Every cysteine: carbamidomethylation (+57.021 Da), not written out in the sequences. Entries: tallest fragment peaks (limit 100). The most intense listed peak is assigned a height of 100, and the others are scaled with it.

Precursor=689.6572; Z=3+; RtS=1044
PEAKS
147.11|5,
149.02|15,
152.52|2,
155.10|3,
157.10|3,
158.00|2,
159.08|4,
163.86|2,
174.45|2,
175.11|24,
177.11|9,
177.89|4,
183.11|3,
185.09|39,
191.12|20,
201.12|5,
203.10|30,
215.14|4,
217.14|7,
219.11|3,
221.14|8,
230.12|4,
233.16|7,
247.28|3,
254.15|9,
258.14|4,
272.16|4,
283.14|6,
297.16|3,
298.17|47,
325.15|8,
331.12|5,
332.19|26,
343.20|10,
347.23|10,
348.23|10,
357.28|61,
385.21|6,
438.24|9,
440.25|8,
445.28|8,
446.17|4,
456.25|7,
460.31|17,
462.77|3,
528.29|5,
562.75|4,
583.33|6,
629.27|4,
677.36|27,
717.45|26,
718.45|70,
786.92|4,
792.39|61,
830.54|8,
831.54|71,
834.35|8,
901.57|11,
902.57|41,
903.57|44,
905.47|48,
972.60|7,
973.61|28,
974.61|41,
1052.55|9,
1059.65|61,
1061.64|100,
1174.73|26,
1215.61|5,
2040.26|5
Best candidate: AFTSENMAYFIDTMLGQK (prob. 99%)
PTMs: none | Formula: C92H139N21O29S2 | Mass error: +0.4 ppm | Matched intensity: 19% | Cleavages seen: 9 of 17 | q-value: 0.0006 | Measured neutral mass: 2065.950 Da | Order not shown by the fragments: A1-F2, T3-A8, T13-M14, G16-Q17
Peak labels:
y7+	792.39
y8+	905.47
y6+	677.36
y3+	332.19
a2+	191.12
y9+	1052.55
y4+	445.28
b8-H2O+	834.35
y1+	147.11
y10+	1215.61
y2-NH3+	258.14
b2+	219.11

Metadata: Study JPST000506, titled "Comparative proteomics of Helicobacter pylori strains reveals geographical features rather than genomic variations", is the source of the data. The sample: organism: Helicobacter pylori. Digested with trypsin.